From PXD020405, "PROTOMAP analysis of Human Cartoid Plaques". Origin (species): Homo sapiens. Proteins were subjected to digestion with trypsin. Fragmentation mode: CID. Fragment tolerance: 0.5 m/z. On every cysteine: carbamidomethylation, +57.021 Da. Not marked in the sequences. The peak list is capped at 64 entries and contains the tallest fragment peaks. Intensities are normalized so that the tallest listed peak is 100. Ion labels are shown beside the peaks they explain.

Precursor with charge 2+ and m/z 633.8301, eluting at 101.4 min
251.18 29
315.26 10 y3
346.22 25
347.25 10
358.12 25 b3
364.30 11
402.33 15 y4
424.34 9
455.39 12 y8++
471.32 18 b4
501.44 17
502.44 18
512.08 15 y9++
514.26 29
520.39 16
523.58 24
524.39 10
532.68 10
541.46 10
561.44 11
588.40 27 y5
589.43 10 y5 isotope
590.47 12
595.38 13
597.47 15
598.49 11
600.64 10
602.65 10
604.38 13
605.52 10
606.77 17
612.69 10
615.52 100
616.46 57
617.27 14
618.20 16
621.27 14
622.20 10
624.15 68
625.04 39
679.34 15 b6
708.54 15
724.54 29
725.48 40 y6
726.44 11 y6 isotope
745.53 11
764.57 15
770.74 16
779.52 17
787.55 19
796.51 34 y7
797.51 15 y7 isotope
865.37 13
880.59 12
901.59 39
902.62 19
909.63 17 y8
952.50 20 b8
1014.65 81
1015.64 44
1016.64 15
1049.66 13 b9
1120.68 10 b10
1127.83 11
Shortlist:
1. [Formyl]-SEILAHWSPAK (toss-up)
2. S[Formyl]EILAHWSPAK (long shot)
Localization is not certain.